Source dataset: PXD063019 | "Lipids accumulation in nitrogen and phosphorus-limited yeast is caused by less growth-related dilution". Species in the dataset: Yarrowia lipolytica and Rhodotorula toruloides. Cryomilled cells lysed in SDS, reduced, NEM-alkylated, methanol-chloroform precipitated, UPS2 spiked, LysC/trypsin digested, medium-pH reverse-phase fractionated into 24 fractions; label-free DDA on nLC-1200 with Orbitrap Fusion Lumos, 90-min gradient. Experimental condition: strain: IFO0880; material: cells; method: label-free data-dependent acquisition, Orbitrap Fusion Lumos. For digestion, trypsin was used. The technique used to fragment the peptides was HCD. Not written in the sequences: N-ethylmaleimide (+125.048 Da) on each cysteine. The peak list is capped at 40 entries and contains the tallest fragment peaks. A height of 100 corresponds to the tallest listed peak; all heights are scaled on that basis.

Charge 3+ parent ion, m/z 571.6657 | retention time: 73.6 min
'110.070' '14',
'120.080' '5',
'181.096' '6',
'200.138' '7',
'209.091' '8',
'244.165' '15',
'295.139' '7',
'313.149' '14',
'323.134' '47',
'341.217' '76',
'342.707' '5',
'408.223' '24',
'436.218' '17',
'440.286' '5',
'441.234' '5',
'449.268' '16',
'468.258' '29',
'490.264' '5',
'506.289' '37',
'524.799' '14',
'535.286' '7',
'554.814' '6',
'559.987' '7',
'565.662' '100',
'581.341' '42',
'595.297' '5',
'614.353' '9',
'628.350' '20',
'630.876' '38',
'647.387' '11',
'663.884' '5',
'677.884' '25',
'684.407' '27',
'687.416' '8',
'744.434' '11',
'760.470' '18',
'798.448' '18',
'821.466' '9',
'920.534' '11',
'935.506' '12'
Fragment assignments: 244.165 is y2, 341.217 is y3, 440.286 is y4, 684.407 is y6, 342.707 is y6++, 798.448 is y7, 935.506 is y8, 468.258 is y8++, 524.799 is y9++, 581.341 is y10++, 630.876 is y11++, 687.416 is y12++, 744.434 is y13++, 209.091 is b2-NH3, 323.134 is b3-NH3, 436.218 is b4-NH3, 535.286 is b5-NH3, 647.387 is b6-H2O, 760.470 is b7-H2O, 449.268 is b8-H2O++, 506.289 is b9-H2O++, 554.814 is b10-H2O++, 628.350 is b11-H2O++, 677.884 is b12-H2O++, 565.662 is parent-H2O+++, 110.070 is Imm-H, 120.080 is Imm-F
First choice: QPNLVLIHNPFVPPK
Chance of being right: 99%
Molecular formula: C82H129N21O19
Precursor mass error: -1.2 ppm
Share of listed intensity explained: 85%
Observed mass: 1711.975 Da